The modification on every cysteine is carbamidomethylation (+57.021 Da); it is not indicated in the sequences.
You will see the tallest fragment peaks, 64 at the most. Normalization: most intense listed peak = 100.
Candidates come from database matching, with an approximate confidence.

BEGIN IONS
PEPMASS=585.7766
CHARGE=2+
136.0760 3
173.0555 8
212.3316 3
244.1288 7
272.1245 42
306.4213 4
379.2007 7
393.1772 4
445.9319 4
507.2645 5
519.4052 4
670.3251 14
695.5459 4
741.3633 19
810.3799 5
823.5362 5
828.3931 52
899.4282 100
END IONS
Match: DGVASAYQTMK (0.99)
Modifications: none
Monoisotopic mass: 1169.5387 Da
Mass error: -0.0 ppm
Intensity explained: 92%
Bond coverage: 7 of 10
Order taken from the database: D1-G2, T9-K11
Ions assigned:
m/z 899.4282: y8
m/z 828.3931: y7
m/z 272.1245: b3
m/z 741.3633: y6
m/z 670.3251: y5
m/z 173.0555: b2
m/z 379.2007: y3
m/z 244.1288: a3
m/z 810.3799: y7-H2O
m/z 507.2645: y4
m/z 393.1772: YQT internal
m/z 136.0760: imm(Y)

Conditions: Organisms in this study: Spodoptera frugiperda and Trichoplusia ni. Sample conditions: strain: High Five; material: cells; extract: tryptic peptides, high pH reversed-phase prefractionated; method: MaxQuant Andromeda peak list, HCD FTMS. Digestion enzyme: trypsin. These are deconvoluted peaks, so an ion of higher charge, the precursor included, can appear at its 1+ m/z.